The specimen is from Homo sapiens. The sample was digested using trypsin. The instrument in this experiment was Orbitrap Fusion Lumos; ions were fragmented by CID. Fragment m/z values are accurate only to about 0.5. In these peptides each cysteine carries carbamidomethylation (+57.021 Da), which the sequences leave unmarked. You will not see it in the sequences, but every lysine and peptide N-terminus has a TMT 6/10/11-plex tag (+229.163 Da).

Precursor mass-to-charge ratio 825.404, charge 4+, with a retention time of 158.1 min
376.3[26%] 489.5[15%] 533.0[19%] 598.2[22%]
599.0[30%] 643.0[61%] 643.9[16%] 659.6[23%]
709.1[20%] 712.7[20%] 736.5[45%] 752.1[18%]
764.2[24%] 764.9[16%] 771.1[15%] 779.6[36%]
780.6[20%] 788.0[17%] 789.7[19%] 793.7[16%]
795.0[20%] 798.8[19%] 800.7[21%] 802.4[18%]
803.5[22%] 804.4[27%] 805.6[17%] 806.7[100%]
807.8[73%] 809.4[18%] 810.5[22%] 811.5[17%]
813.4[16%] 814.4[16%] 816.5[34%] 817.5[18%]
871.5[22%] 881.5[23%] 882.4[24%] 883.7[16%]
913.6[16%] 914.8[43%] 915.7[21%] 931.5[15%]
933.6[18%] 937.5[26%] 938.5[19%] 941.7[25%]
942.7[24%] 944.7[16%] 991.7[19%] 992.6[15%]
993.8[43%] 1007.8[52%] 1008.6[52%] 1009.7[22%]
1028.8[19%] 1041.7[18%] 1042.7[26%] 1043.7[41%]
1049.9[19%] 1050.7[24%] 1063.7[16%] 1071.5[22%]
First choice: AEPPQCTSLAWSADGQTLFAGYTDN[Deamidated]LVR (confidence 30%) or AEPPQCTSLAWSADGQTLFAGYTDNLVR isolated at M+1 (confidence 10%) or AEPPQCTSLAWSADGQ[Deamidated]TLFAGYTDNLVR (confidence 5%)
Peak annotations (top candidate): 881.5 y7; 871.5 y16++; 914.8 y17++; 1007.8 y18++; 1043.7 y19++; 643.0 b10++